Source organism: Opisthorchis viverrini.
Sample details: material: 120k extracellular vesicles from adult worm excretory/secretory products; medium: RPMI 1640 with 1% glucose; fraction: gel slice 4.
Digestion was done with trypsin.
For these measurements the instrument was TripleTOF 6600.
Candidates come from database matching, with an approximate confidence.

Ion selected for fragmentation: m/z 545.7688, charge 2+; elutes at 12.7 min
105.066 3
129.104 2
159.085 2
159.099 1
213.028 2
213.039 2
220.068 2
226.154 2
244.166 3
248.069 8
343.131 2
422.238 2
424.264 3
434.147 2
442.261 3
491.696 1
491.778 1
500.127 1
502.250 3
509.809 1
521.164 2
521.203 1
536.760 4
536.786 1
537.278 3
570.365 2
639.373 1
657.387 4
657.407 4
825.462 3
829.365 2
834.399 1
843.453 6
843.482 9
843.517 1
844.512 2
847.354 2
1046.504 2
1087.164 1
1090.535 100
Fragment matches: 244.166 [y2 +PK], 442.261 [y4 +PT], 570.365 [y5 +K], 657.387 [y6 +S], 843.482 [y7 +W], 422.238 [y7++], 502.250 [y8++ +C(+57.02)], 248.069 [b2 +SC(+57.02)], 434.147 [b3 +W], 226.154 [y2-H2O], 424.264 [y4-H2O], 639.373 [y6-H2O], 825.462 [y7-H2O], 829.365 [b7-H2O], 536.760 [prec-H2O++], 1090.535 [prec]
Putative IDs:
* SC(+57.02)WSKPTPK (prob. 0.99)
Modifications: carbamidomethylation on C2
Calculated monoisotopic mass: 1089.5277 Da
Precursor error: -4.3 ppm
Cleavages seen: 6 of 8
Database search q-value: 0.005
Order not fixed by the main ion series: P6-T7, P8-K9